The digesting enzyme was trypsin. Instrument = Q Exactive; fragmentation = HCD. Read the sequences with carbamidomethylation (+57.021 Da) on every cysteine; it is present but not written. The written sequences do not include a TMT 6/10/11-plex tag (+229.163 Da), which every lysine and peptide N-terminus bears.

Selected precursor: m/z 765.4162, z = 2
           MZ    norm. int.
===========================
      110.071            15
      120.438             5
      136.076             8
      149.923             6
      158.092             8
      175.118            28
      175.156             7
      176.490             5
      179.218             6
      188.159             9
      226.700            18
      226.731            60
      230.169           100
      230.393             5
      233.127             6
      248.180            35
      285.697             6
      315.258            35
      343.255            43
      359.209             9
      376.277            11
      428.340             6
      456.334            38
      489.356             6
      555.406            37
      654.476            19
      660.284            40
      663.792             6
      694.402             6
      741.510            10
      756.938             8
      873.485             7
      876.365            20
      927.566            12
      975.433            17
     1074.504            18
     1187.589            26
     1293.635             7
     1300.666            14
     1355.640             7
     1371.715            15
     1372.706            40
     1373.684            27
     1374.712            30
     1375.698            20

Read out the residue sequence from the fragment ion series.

Precursor m/z = 765.4162, charge = 2+, neutral mass = 1528.818 Da.

y series from the C-terminal end, starting value H2O + H+ (19.018):
y1 175.118: +156.100 = R
y 660.284: +485.166 = an unresolved gap
y 876.365: +216.081 = tentatively D + T, or E + S, order unknown
y 975.433: +99.068 = V
y 1074.504: +99.071 = V
y 1187.589: +113.085 = L/I
Last y -> MH+ (whole peptide): 342.24 = L/I with the terminal +229.16

b series, N-terminal residue first, counted from a proton (1.007):
b1 343.255: +342.248 = L/I with the terminal +229.16
b2 456.334: +113.079 = L/I
b3 555.406: +99.072 = V
b4 654.476: +99.070 = V
b5 741.510: +87.034 = S
b7 927.566: +186.056 = tentatively A + D, or E + G, order unknown

Given the precursor mass, the b ion at 741.510 and the y ion at 660.284 break bonds that are 129.04 apart: E
Given the precursor mass, the b ion at 927.566 and the y ion at 660.284 break bonds that are 57.02 apart: G
Given the precursor mass, the b ion at 927.566 and the y ion at 175.118 break bonds that are 428.15 apart: an unresolved gap

Sequence with mass gaps: LLVVSEG<gap 428.15>R. Any L could be I.

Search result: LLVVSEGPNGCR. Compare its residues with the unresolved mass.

PNGC[+57.0215] accounts for the 428.15 gap (calc. 428.148).
Total: 1528.823 Da calculated, 1528.818 Da from the precursor.

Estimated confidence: 0.99
What each peak is: y1-NH3 at 158.09 | y1 at 175.12 | intact tag at 230.17 | a1 at 315.26 | b1 at 343.26 | a2 at 428.34 | b2 at 456.33 | b3 at 555.41 | b4 at 654.48 | y6 at 660.28 | b5 at 741.51 | y8 at 876.37 | b7 at 927.57 | y9 at 975.43 | y10 at 1074.50 | y11 at 1187.59